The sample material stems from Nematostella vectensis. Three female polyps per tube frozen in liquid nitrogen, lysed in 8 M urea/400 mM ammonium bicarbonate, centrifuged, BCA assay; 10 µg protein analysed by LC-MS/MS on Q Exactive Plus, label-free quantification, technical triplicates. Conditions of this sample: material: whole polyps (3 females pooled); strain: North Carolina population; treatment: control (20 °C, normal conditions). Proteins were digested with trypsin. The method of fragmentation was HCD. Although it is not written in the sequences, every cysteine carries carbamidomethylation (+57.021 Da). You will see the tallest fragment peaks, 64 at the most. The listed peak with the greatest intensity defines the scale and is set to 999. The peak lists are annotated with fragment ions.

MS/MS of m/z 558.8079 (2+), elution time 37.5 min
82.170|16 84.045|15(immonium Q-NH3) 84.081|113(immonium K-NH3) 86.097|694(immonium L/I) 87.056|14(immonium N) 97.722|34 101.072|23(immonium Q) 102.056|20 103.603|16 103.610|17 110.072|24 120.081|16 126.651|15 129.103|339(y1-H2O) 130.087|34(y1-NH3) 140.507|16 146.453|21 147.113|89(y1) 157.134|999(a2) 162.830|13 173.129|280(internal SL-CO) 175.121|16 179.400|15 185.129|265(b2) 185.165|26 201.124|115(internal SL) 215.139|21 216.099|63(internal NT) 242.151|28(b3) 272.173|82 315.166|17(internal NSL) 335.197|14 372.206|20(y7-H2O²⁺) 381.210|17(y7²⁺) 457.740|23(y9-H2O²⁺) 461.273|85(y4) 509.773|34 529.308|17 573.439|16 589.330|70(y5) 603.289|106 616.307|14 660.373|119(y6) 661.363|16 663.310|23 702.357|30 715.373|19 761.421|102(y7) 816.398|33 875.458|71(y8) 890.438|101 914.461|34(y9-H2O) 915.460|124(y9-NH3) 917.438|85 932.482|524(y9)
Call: AIGNTAQNSLK
Reliability: 0.99
Other possibilities: none
Modified residues: none; Molecular formula: C46H81N15O17; Theoretical neutral mass: 1115.5935 Da; Precursor error: +6.9 ppm; Intensity explained: 83%; Bonds covered: 7 of 10; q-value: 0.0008; Stretches of unproven order: A1-I2, N8-L10